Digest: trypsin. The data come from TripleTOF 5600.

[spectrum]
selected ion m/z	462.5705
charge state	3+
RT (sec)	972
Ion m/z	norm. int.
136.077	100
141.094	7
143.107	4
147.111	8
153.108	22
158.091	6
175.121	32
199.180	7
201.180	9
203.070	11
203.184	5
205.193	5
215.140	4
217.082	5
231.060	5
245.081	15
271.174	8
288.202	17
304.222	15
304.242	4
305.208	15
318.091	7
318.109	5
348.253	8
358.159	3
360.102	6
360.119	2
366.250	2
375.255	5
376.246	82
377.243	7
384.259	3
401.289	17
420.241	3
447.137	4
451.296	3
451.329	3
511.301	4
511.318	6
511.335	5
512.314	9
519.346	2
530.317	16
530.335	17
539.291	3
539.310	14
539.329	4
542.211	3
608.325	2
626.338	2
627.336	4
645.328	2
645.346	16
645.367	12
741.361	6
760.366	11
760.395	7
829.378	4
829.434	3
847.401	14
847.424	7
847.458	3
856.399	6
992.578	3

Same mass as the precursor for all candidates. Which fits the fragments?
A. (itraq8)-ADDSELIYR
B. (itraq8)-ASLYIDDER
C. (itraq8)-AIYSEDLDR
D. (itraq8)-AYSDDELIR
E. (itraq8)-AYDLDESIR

Answer: D
Matched b and y ions stand at 2 for A, 2 for B, 2 for C, 12 for D and 5 for E.

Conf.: firm
Annotated peaks: y1 (175.121), y2 (288.202), y3 (401.289), y4 (530.335), y5 (645.367), y6 (760.395), y7 (847.424), b1 (376.246), b2 (539.310), b3 (626.338), b4 (741.361), b5 (856.399), y1-NH3 (158.091), y2-NH3 (271.174), y3-NH3 (384.259), y4-H2O (512.314), y5-H2O (627.336), b3-H2O (608.325), a1 (348.253), a2 (511.318), DD internal (231.060), DEL internal (358.159), DDE internal (360.102), SDDE internal (447.137), immonium Y (136.077)